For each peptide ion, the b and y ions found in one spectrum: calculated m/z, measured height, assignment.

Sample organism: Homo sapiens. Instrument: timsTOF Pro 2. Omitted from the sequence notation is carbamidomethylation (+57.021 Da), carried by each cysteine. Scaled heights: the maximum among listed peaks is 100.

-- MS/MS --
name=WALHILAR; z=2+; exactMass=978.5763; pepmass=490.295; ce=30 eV
#M/Z  rel_int  Ion
258.124  23  b2
359.240  62  y3
371.208  26  b3
472.324  100  y4
508.267  16  b4
609.383  62  y5
621.351  31  b5
722.467  85  y6
734.435  22  b6
793.504  36  y7
805.472  14  b7

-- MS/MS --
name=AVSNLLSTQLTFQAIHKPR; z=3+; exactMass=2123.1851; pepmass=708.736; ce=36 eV
#M/Z  rel_int  Ion
485.272  49  b5
537.326  82  y4
549.314  69  y9++
650.410  49  y5
721.447  84  y6
763.926  100  y13++
820.468  35  y14++
849.505  23  y7
877.010  83  y15++
977.547  92  y17++
1097.621  62  y9
1210.705  37  y10

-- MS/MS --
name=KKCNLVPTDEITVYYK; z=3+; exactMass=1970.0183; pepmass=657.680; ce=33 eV
#M/Z  rel_int  Ion
310.176  46  y2
417.228  62  b3
420.742  55  b7++
473.239  42  y3
531.271  83  b4
572.308  36  y4
593.300  49  b10++
614.808  45  y10++
644.355  99  b5
664.343  46  y11++
673.356  33  y5
700.366  28  b12++
743.423  61  b6
786.440  39  y6
912.964  58  b15++
915.482  5  y7
1030.509  41  y8
1131.557  28  y9
1185.593  17  b10
1228.610  100  y10